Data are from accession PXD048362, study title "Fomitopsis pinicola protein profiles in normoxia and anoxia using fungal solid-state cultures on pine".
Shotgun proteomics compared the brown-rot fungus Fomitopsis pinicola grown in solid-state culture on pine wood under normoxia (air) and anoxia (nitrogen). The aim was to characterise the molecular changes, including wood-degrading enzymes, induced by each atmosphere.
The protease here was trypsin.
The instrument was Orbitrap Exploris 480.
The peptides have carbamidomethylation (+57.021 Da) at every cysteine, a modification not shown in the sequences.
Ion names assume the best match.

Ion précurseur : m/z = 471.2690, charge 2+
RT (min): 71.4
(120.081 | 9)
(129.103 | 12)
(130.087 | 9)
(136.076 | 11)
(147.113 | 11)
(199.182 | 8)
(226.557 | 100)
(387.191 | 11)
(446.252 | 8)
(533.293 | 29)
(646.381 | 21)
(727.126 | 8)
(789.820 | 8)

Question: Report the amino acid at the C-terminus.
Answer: Lysine, symbol K.

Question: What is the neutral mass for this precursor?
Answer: The neutral mass is 940.523 Da, from (m/z − 1.00728) × 2.

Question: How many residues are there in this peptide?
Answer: 9 residues in total.

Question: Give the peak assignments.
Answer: y1-H2O at 129.10, y1-NH3 at 130.09, y1 at 147.11, internal LSDA at 387.19, y4 at 446.25, y5 at 533.29, y6 at 646.38

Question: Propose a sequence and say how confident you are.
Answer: [Gln->pyro-Glu]-QAILSDAIK (confidence 99%)

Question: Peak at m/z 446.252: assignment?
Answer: m/z: 446.252 | Ion: y4 | Description: the last 4 residues (DAIK), charge 1+

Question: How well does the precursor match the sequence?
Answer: Error +0.5 ppm vs. calculated m/z 471.2688.